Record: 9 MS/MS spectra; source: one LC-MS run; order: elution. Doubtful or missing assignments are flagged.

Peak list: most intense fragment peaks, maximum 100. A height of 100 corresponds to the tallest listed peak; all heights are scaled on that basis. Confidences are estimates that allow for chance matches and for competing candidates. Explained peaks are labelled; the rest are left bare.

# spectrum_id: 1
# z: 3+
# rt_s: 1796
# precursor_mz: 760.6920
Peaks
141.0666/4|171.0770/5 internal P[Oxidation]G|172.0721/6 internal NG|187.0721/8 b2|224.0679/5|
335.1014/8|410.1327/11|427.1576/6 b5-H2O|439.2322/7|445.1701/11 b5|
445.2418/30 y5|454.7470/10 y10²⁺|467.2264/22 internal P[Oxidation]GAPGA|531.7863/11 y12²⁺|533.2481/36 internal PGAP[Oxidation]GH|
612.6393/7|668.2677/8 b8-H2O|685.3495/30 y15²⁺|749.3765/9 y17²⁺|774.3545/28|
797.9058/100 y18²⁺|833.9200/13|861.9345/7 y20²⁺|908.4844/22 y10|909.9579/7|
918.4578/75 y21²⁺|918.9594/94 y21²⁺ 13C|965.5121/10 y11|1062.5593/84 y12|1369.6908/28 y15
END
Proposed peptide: GENGSP[Oxidation]GAPGAP[Oxidation]GHPGPP[Oxidation]GPVGPSGK
Estimated confidence: 35%
Observed mass: 2279.054 Da

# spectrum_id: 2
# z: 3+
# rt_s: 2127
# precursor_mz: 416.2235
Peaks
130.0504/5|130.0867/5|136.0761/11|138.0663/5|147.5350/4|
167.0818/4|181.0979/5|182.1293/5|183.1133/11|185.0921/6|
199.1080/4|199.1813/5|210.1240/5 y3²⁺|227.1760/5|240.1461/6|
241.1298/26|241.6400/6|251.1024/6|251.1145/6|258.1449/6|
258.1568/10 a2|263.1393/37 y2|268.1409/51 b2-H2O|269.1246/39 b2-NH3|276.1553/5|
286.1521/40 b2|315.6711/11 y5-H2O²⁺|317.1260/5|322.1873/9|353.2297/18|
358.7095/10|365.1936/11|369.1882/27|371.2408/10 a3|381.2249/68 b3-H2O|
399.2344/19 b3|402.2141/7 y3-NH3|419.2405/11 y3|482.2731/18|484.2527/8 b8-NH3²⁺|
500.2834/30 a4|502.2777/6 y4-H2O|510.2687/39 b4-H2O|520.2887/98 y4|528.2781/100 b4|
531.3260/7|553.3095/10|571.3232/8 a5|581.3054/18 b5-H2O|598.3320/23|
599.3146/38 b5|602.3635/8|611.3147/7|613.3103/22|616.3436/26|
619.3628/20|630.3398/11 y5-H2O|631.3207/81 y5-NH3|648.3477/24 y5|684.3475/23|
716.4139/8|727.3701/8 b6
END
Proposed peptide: ERLEAQTRPF
Estimated confidence: 99%
Formula: C54H87N17O17
Mass error: +1.7 ppm
Observed mass: 1245.649 Da
Order taken from the database: E1-R2, P9-F10

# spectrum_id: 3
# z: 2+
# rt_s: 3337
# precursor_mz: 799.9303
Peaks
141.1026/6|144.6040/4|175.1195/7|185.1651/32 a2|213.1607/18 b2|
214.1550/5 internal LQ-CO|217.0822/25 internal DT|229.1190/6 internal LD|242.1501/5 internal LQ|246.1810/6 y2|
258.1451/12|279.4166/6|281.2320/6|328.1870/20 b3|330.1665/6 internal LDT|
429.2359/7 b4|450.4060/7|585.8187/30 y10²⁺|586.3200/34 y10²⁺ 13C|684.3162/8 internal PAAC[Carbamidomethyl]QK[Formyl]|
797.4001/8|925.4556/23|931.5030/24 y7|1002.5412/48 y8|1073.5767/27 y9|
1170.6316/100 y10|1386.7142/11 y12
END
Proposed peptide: VLDTPAAC[Carbamidomethyl]QK[Formyl]LQVK
Estimated confidence: 85%
Formula: C69H119N19O22S
Mass error: -2.3 ppm
Protein's organism: Mus musculus
Observed mass: 1597.846 Da
Order taken from the database: V1-L2, C8-Q12, V13-K14

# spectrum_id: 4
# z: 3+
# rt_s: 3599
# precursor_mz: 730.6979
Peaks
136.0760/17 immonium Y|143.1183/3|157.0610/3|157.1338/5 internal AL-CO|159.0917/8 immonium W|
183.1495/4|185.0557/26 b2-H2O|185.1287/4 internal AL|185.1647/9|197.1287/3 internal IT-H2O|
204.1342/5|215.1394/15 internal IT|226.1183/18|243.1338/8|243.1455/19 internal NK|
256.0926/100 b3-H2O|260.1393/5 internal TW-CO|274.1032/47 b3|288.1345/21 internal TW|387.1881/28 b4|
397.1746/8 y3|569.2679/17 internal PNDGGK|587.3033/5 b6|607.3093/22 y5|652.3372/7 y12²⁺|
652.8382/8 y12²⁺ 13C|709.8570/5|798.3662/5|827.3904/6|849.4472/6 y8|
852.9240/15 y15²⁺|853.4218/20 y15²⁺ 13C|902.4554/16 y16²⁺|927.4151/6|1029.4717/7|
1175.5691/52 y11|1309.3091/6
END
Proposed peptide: DSALVTWNKPNDGGKPITNY
Estimated confidence: 90%
Formula: C97H148N26O32
Mass error: -1.6 ppm
Protein's organism: Mus musculus
Observed mass: 2189.072 Da
Order taken from the database: D1-A3, W7-N8, P10-D12, G13-K15, P16-I17, T18-Y20

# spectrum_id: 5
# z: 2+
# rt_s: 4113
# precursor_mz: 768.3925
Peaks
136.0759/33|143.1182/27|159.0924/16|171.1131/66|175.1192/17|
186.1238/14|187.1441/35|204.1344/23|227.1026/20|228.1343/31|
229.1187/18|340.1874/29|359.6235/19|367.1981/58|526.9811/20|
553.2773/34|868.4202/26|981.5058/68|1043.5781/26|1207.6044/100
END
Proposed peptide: no peptide assigned
Observed mass: 1534.770 Da

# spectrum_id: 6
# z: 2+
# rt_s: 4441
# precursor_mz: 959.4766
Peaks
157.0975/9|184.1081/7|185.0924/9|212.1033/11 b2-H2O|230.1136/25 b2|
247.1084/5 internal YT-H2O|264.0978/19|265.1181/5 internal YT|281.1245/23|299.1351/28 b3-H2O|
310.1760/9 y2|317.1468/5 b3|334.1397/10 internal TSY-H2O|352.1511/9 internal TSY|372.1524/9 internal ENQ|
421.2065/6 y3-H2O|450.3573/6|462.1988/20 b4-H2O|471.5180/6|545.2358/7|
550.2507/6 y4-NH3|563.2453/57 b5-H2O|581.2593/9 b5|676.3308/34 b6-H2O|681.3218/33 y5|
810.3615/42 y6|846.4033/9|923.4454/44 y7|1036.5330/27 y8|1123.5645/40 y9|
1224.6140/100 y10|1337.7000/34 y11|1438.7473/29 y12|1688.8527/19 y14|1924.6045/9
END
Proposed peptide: [Carbamidomethyl]-ATSYTITSLIENQEYK
Estimated confidence: 70%
Observed mass: 1916.939 Da

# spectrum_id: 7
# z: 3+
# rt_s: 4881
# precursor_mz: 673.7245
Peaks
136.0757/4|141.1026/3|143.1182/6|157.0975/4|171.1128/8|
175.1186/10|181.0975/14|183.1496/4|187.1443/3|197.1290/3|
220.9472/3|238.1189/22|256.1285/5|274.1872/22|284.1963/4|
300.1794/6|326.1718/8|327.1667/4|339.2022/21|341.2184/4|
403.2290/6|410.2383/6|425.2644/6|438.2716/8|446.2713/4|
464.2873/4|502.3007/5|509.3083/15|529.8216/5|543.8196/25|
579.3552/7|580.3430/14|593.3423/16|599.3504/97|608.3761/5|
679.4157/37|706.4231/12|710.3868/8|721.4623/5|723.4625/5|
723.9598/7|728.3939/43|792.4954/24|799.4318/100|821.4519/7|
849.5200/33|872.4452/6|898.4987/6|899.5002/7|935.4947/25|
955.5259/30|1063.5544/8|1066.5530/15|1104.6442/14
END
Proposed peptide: no confident match
Observed mass: 2018.152 Da

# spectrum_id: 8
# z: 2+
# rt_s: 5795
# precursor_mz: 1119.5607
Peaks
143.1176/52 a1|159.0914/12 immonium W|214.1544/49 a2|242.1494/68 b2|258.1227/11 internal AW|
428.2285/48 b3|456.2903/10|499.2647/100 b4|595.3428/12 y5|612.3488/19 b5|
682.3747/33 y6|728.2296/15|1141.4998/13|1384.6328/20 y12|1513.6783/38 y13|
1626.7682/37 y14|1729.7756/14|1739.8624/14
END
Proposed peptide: [Carbamidomethyl]-LAWALIEDNC[Carbamidomethyl]EALSYTAIK
Estimated confidence: 35%
Observed mass: 2237.107 Da

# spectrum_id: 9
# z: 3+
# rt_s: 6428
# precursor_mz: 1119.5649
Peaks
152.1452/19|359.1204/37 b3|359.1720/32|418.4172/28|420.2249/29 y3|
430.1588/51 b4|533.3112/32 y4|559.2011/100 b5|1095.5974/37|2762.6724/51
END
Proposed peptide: [Carbamidomethyl]-DADAEIEGAPAAPLDVVSLDANKDYIIISWK
Estimated confidence: 40%
Observed mass: 3355.673 Da

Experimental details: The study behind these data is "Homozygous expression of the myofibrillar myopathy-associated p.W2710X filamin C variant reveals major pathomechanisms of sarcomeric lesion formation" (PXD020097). Biological source: Mus musculus. Protease used: trypsin. Measured on Q Exactive.